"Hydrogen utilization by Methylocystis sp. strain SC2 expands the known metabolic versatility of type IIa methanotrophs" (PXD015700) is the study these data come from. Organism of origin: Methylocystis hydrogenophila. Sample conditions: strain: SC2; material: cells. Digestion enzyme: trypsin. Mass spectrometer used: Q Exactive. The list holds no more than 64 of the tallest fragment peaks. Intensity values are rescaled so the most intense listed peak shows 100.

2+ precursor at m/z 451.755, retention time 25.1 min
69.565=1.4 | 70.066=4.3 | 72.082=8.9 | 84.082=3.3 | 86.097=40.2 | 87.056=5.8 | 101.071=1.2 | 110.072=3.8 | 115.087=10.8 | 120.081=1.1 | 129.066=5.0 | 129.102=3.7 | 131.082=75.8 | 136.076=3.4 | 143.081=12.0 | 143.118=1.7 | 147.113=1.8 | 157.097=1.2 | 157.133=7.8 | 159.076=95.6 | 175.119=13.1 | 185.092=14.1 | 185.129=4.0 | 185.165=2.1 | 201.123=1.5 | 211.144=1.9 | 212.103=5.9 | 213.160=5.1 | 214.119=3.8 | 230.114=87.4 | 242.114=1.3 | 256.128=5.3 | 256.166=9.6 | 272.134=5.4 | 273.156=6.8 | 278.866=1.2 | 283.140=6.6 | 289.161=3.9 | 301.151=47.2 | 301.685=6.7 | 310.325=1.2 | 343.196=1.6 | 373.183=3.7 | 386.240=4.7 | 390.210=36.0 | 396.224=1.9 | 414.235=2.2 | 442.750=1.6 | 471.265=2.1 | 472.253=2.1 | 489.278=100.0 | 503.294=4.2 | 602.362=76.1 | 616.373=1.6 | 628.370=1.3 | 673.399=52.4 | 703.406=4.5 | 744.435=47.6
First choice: SAAAIVTNR
Est. probability: 99%
Lower-ranked matches: none close
Modifications: none; Theoretical neutral mass: 901.4981 Da; Cleavages seen: 7 of 8; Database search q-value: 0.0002; Residues the ladder does not order: S1-A2
Peak labels: {"y1": 175.119, "y2": 289.161, "y3": 390.210, "y4": 489.278, "y5": 602.362, "y5++": 301.685, "y6": 673.399, "y7": 744.435, "b2": 159.076, "b3": 230.114, "b4": 301.151, "b5": 414.235, "y2-NH3": 272.134, "y3-NH3": 373.183, "y4-H2O": 471.265, "y4-NH3": 472.253, "b3-H2O": 212.103, "b4-H2O": 283.140, "b5-H2O": 396.224, "a2": 131.082, "a4": 273.156, "a5": 386.240, "precursor-H2O++": 442.750, "internal AA-CO": 115.087, "internal AA": 143.081, "internal AI-CO": 157.133, "internal AI": 185.129, "internal IV-CO": 185.165, "internal VT": 201.123, "internal IV": 213.160, "internal AAA": 214.119, "internal AAI": 256.166, "imm(V)": 72.082, "imm(L/I)": 86.097, "imm(N)": 87.056}